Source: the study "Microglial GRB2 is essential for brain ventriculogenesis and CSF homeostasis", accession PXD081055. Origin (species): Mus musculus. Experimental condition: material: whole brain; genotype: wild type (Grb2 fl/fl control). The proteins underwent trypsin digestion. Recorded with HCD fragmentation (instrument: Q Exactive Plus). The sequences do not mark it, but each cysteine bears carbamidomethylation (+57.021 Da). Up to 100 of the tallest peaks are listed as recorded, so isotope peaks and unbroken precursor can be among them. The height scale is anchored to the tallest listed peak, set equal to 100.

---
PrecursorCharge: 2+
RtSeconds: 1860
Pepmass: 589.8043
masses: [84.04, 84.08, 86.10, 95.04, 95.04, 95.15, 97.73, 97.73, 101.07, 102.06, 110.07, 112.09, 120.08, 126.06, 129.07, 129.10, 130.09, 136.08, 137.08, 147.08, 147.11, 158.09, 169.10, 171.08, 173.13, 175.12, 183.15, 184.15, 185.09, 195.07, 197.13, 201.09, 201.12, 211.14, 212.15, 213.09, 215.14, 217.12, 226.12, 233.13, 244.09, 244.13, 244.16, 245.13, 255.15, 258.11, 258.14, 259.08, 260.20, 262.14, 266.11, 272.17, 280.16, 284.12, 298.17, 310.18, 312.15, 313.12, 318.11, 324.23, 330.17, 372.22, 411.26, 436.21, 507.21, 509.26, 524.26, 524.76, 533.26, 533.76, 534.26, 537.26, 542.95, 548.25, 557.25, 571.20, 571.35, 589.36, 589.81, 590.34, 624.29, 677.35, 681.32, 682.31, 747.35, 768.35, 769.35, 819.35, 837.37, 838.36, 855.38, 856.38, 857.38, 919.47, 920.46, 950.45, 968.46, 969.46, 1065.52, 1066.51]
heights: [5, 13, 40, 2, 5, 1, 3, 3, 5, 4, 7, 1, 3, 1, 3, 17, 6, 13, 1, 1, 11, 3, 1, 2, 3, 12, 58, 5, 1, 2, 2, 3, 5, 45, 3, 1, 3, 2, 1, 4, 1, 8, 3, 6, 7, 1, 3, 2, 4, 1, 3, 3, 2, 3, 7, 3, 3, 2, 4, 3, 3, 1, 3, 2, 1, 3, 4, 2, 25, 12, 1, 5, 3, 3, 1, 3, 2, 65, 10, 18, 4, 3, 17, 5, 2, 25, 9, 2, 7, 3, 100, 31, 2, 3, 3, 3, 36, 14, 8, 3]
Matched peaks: 175.12 (y_1), 436.21 (y_4), 537.26 (y_5), 624.29 (y_6), 681.32 (y_7), 768.35 (y_8), 855.38 (y_9), 968.46 (y_10), 1065.52 (y_11), 533.26 (y_11 2+), 211.14 (b_2), 324.23 (b_3), 411.26 (b_4), 158.09 (y_1-NH3), 837.37 (y_9-H2O), 950.45 (y_10-H2O), 524.26 (y_11-H2O 2+), 183.15 (a_2), 589.81 (prec 2+), 173.13 (IS-CO internal), 201.12 (IS internal), 280.16 (PIS-H2O internal), 298.17 (PIS internal), 86.10 (immonium L/I), 112.09 (immonium R-NH3), 184.15 (a_2 13C), 212.15 (b_2 13C), 524.76 (y_11-H2O 2+ 13C), 533.76 (y_11 2+ 13C), 534.26 (y_11 2+ 13C2), 682.31 (y_7 13C), 769.35 (y_8 13C), 856.38 (y_9 13C), 857.38 (y_9 13C2), 969.46 (y_10 13C)
Sequence: LPISSGSTSSSR
Chance of being right: 99%
Modified residues: none
Molecular formula: C47H83N15O20
Mass error: +0.1 ppm
Intensity explained: 62%
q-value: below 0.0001
Species: Mus musculus
Neutral mass: 1177.594 Da